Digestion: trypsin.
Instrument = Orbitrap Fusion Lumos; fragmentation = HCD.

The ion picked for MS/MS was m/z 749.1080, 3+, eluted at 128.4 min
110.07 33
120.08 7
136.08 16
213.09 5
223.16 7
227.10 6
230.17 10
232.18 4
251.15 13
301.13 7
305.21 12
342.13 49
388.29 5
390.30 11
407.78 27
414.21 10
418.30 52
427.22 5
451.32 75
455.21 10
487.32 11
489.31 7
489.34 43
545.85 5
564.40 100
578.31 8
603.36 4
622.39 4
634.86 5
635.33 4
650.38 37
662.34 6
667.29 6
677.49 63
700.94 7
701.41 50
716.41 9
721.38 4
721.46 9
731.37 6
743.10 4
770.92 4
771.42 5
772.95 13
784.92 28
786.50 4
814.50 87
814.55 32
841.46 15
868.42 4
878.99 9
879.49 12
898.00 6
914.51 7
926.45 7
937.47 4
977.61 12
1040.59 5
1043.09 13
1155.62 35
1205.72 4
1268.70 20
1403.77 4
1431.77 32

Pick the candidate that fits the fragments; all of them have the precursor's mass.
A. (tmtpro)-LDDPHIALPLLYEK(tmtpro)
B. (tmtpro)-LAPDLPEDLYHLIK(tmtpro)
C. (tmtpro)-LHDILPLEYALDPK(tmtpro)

It's B: (tmtpro)-LAPDLPEDLYHLIK(tmtpro). Counting the matched b and y ions gives 4 for A, 25 for B and 4 for C.

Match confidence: confident, 99%
Explained peaks:
564.40 y2+
814.50 b5+
451.32 y1+
677.49 y3+
418.30 b1+
701.41 b4+
342.13 PED internal
489.34 b2+
1155.62 b8+
110.07 Imm-H
814.55 y4+
1431.77 b10+
784.92 b11++
407.78 y4++
1268.70 b9+
136.08 Imm-Y
841.46 b12++
772.95 y10++
251.15 HL internal
305.21 cleaved tag
977.61 y5+
879.49 y12++ iso1
390.30 a1+
414.21 LYH internal
455.21 DLPE internal
878.99 y12++
716.41 y9++
223.16 HL-CO internal
301.13 YH internal
914.51 y13++
489.31 y5++
227.10 PE internal
898.00 b13++
667.29 PDLPED internal
1040.59 b7+
213.09 PD internal
545.85 y6++
1403.77 a10+
743.10 prec-H2O+++
1205.72 y7+
786.50 a5+
603.36 y7++